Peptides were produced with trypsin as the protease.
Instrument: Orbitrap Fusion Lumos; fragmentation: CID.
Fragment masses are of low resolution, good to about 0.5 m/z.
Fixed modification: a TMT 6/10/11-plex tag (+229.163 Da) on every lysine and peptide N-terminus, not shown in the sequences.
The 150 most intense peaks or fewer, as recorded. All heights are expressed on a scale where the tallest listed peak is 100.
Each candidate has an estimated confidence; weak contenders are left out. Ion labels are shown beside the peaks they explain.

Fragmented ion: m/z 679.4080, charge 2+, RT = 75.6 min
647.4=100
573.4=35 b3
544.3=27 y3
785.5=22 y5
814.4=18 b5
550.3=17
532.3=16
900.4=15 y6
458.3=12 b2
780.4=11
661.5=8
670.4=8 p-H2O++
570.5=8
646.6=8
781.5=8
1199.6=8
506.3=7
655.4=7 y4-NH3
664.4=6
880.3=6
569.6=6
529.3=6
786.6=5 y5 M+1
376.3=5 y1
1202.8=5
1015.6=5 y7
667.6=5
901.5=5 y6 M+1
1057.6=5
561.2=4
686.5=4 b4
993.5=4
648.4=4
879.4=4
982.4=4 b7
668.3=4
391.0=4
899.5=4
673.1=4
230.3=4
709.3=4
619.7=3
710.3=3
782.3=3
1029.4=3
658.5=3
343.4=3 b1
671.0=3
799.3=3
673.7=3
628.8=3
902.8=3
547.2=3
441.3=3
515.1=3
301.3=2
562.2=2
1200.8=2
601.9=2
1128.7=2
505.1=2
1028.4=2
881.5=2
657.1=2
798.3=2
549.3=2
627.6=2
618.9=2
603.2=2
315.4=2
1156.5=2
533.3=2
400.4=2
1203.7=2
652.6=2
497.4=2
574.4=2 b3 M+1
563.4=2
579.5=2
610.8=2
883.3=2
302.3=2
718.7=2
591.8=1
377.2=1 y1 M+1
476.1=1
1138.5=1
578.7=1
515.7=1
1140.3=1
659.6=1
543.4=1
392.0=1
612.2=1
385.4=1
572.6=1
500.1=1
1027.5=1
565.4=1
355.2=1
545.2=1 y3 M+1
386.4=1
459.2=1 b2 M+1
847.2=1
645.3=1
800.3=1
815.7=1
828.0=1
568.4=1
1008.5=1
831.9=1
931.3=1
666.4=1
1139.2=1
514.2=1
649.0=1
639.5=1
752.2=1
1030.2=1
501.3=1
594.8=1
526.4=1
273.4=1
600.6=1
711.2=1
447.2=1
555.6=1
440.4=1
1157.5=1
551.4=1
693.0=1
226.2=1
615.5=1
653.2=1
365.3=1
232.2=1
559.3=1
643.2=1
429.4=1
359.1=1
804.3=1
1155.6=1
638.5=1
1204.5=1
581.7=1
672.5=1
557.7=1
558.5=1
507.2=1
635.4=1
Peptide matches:
1. LDDIQPAK (98%)
PTMs: only the fixed ones | Monoisotopic mass: 1356.8019 Da | Explained intensity: 30% | Bonds covered: 6 of 7